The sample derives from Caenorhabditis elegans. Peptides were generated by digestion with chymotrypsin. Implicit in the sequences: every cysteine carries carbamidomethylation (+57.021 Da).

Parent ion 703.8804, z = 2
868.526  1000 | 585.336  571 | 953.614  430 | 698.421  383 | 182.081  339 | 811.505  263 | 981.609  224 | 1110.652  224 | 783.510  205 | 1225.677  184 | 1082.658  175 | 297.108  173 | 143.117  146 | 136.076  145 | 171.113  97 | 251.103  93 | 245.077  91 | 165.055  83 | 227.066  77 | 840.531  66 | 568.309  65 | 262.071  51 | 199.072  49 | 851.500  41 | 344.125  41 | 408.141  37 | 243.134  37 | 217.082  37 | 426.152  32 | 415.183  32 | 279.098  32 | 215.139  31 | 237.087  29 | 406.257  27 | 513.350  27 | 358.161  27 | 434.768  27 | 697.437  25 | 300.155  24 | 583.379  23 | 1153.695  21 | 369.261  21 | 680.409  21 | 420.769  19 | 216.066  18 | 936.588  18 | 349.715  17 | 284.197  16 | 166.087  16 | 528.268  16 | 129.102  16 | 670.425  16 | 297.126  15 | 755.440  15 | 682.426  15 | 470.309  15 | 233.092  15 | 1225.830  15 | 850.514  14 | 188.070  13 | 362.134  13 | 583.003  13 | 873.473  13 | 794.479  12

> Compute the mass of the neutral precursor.
1405.746 Da, obtained as 2 × (m/z − 1.00728).

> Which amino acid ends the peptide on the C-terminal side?
It is tyrosine (Y).

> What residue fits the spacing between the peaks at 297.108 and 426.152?
A residue mass of 129.043, that of glutamate (E), matches the observed gap of 129.044.

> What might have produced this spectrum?
RVLTDILGIEDY
Confidence in the match: 99%

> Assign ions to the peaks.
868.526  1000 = b8 | 585.336  571 = b5 | 953.614  430 = a9 | 698.421  383 = b6 | 182.081  339 = y1 | 811.505  263 = b7 | 981.609  224 = b9 | 1110.652  224 = b10 | 783.510  205 = a7 | 1225.677  184 = b11 | 1082.658  175 = a10 | 297.108  173 = y2 | 143.117  146 = LG-CO internal | 136.076  145 = Imm-Y | 171.113  97 = LG internal | 251.103  93 = ? | 245.077  91 = ED internal | 165.055  83 = ? | 227.066  77 = ED-H2O internal | 840.531  66 = a8 | 568.309  65 = b5-NH3 | 262.071  51 = ? | 199.072  49 = TD-H2O internal | 851.500  41 = b8-NH3 | 344.125  41 = ? | 408.141  37 = y3-H2O | 243.134  37 = IE internal | 217.082  37 = TD internal | 426.152  32 = y3 | 415.183  32 = GIED internal | 279.098  32 = y2-H2O | 215.139  31 = LT internal | 237.087  29 = ? | 406.257  27 = b7++ | 513.350  27 = ? | 358.161  27 = IED internal | 434.768  27 = b8++ | 697.437  25 = ? | 300.155  24 = GIE internal | 583.379  23 = ? | 1153.695  21 = ? | 369.261  21 = b3 | 680.409  21 = b6-H2O | 420.769  19 = ? | 216.066  18 = ? | 936.588  18 = ? | 349.715  17 = b6++ | 284.197  16 = ILG internal | 166.087  16 = ? | 528.268  16 = ? | 129.102  16 = ? | 670.425  16 = a6 | 297.126  15 = ? | 755.440  15 = ? | 682.426  15 = ? | 470.309  15 = b4 | 233.092  15 = ? | 1225.830  15 = ? | 850.514  14 = b8-H2O | 188.070  13 = ? | 362.134  13 = ? | 583.003  13 = ? | 873.473  13 = ? | 794.479  12 = b7-NH3